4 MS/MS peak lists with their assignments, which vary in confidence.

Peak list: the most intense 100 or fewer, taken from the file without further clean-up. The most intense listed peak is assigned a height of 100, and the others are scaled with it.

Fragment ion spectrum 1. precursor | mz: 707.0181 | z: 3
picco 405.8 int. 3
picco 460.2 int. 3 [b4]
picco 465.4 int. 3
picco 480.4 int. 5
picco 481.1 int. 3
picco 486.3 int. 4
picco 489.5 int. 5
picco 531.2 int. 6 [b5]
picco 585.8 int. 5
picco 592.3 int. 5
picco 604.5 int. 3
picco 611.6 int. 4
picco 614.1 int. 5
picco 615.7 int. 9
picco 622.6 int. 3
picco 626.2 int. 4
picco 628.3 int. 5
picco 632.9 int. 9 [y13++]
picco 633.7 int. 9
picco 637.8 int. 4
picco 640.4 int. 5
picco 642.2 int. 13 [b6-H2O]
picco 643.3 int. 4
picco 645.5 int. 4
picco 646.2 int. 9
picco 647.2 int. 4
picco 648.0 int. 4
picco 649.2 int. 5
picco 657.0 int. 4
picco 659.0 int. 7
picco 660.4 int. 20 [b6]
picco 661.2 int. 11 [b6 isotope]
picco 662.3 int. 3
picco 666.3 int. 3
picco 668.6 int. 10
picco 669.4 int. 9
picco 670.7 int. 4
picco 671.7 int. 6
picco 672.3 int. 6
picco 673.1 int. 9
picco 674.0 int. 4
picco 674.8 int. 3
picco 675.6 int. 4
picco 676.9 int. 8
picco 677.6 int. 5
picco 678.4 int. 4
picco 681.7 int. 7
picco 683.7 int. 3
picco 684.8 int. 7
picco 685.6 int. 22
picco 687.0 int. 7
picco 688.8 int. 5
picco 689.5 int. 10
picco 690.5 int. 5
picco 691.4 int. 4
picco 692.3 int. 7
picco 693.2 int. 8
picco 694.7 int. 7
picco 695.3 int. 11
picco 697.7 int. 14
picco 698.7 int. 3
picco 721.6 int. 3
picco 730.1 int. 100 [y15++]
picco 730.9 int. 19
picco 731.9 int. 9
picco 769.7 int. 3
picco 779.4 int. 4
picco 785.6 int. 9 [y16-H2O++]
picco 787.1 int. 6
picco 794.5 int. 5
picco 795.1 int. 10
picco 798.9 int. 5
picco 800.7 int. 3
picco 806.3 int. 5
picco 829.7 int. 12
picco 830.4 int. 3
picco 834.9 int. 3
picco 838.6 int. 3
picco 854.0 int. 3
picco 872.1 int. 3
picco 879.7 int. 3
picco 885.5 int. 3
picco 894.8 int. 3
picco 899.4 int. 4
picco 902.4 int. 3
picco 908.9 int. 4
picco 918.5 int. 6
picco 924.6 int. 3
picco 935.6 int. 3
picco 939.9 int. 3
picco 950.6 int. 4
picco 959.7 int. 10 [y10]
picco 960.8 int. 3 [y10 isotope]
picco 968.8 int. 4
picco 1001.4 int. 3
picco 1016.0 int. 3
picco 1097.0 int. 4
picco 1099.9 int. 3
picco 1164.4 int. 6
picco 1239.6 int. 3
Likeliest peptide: SPM[Oxidation]QAEPPPAHPAAAASTSKR via the M+1 peak (high, 98%)
PTMs: oxidation on M3 | Cleavages seen: 5 of 20

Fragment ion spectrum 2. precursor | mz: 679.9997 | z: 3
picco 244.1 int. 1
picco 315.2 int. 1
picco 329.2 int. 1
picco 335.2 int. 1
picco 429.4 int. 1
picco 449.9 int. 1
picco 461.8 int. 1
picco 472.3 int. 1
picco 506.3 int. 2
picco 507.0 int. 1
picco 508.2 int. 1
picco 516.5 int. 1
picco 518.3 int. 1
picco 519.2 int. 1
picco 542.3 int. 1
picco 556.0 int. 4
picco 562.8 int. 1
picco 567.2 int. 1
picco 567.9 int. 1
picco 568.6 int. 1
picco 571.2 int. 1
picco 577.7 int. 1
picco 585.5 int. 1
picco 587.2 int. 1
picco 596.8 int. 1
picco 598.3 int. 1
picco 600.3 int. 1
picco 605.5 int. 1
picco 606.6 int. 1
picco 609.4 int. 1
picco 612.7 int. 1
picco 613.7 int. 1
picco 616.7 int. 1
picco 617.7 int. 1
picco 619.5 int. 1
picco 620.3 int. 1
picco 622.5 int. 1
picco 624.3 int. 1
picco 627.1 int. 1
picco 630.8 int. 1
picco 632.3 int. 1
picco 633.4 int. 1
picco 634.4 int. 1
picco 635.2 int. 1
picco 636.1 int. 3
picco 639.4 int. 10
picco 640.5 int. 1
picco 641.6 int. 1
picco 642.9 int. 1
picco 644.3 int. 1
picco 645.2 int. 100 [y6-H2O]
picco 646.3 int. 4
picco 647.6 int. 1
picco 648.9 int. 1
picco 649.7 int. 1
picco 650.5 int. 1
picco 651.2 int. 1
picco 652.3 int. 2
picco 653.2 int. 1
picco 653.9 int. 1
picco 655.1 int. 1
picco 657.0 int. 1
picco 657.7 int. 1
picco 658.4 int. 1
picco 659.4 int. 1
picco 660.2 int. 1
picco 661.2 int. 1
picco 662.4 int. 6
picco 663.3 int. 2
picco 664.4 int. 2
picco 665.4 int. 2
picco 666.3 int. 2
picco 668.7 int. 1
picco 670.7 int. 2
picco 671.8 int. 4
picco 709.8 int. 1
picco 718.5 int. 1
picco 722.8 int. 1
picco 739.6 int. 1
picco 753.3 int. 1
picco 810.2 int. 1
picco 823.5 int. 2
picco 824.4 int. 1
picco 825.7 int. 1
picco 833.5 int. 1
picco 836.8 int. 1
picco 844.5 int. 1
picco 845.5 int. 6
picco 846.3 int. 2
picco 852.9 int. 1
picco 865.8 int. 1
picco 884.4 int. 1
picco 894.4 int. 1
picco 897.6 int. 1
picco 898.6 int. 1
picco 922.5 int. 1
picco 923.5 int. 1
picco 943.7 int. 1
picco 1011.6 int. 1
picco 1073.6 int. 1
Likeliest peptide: [Carbamidomethyl]-GSRDNMSVVLVC[Carbamidomethyl]FSNAPK (very low, 30%); alternatively another sequence or form (medium, 70%)

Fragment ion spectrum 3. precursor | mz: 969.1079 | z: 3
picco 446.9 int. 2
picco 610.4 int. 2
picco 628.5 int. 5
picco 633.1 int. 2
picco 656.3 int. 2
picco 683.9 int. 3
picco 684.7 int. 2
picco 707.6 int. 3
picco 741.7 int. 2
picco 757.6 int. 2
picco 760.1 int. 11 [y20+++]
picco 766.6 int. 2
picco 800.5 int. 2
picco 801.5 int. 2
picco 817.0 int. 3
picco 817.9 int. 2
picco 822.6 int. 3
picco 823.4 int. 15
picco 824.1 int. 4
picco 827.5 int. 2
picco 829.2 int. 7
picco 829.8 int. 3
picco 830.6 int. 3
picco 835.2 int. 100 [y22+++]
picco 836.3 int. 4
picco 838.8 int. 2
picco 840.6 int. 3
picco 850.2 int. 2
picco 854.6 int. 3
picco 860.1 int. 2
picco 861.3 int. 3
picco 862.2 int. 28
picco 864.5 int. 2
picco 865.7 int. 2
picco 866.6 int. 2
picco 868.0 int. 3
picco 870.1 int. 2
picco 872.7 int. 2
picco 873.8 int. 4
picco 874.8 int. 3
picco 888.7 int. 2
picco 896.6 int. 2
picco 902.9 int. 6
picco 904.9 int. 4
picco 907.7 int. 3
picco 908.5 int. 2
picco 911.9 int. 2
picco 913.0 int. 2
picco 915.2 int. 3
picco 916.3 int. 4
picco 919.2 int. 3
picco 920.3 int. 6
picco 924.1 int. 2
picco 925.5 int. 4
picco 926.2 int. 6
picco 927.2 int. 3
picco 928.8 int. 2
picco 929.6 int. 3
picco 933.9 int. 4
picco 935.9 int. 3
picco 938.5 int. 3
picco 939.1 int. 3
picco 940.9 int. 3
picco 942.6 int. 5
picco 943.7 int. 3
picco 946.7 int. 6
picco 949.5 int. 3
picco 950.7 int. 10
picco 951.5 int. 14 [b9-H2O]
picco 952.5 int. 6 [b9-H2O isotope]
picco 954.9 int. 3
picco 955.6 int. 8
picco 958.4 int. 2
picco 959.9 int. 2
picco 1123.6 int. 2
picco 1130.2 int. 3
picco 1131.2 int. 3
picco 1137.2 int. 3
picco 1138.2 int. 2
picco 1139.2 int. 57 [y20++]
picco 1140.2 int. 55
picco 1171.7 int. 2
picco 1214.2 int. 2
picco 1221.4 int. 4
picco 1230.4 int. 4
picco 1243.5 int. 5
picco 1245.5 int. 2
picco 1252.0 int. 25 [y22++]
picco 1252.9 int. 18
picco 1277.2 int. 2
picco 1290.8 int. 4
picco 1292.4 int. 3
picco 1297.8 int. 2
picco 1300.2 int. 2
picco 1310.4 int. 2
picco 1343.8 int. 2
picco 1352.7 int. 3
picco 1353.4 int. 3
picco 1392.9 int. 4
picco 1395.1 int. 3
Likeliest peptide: EASDPQPEDVDGGLKSWRESC[Carbamidomethyl]DSALR via the M+1 peak (low, 45%); alternatively another sequence or form (low, 55%)

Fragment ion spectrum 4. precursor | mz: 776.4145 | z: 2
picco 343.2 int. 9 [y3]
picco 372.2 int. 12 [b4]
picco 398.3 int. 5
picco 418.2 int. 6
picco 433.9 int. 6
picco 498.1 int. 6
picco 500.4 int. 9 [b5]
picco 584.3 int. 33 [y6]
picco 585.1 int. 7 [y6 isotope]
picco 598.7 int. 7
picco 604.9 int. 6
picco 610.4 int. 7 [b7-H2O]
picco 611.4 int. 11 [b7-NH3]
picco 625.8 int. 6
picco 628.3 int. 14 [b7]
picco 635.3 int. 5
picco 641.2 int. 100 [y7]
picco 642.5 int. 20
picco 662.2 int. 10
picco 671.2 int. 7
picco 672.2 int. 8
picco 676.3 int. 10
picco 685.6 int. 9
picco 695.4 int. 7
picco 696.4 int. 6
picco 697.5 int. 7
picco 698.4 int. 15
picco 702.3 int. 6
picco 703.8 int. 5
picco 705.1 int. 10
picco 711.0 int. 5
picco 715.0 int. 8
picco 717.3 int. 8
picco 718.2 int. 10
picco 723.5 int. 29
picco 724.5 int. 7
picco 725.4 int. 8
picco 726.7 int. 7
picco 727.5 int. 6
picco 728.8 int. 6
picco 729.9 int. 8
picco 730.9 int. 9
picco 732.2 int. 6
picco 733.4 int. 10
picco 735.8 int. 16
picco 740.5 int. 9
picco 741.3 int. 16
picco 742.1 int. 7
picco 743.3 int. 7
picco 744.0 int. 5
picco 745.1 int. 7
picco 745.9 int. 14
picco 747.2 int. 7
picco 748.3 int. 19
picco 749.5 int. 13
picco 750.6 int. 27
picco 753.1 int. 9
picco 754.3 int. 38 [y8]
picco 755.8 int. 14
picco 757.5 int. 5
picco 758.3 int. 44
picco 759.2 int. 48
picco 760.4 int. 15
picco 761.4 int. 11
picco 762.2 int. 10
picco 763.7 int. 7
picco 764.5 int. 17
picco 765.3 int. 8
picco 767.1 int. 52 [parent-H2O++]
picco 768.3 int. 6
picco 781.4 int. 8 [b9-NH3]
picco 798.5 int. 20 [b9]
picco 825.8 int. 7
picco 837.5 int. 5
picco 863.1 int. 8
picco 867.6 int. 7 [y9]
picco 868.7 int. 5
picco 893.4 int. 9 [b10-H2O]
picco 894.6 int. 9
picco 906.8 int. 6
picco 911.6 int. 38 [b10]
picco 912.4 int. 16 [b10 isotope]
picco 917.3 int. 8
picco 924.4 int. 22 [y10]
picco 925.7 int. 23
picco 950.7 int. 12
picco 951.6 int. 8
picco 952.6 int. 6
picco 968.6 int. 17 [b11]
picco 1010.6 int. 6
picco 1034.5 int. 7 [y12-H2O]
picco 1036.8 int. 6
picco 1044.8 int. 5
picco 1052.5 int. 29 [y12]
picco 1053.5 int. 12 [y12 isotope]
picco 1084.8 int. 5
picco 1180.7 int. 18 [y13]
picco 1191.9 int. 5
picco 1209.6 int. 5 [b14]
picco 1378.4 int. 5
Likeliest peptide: [Carbamidomethyl]-SGAVQGAGLLGPGSPAR (medium, 70%); alternatively another sequence or form (very low, 30%)

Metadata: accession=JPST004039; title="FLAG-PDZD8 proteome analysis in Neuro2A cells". The material is from Mus musculus. Anti-FLAG immunoprecipitation from whole-cell extracts, SDS-PAGE with silver staining, shotgun LC-MS/MS on an LTQ Orbitrap. The proteins had been digested by trypsin. Acquisition was done on LTQ Orbitrap. Fragment m/z values are accurate only to about 0.5.